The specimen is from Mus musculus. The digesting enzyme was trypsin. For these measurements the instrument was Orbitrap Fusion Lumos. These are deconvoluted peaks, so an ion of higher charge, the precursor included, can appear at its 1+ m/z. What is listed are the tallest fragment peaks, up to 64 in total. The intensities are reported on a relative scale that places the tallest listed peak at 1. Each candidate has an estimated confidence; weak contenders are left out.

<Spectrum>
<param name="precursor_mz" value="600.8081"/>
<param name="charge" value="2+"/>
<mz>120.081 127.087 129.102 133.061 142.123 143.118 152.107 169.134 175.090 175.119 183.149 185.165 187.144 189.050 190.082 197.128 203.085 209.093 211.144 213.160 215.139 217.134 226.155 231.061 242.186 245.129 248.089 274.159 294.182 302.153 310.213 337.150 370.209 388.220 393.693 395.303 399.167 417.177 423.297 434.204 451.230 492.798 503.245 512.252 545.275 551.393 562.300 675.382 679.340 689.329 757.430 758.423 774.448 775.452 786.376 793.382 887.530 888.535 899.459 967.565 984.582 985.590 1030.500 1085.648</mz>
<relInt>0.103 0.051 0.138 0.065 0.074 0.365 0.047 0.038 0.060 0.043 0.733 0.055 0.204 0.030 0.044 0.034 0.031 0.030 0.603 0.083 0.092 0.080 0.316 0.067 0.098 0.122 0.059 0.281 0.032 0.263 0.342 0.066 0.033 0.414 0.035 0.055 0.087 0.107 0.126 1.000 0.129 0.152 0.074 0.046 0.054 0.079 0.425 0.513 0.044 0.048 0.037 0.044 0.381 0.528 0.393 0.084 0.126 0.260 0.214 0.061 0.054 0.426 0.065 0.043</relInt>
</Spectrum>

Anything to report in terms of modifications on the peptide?
Yes. To be listed: carbamidomethylation on the N-terminus.

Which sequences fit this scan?
1. [Carbamidomethyl]-IMLPWDPSGK: 85%

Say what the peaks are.
y1-H2O (129.102) | a1 (143.118) | a2 (274.159) | b2 (302.153) | y4-H2O (370.209) | y4 (388.220) | y7++ (393.693) | internal PWD (399.167) | y5 (503.245) | internal LPWD (512.252) | y6 (689.329) | y7 (786.376) | y8 (899.459) | y9 (1030.500)

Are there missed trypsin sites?
None present.

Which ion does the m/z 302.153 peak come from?
The signal at m/z 302.153 corresponds to b2, namely the first 2 residues (IM), charge 1+.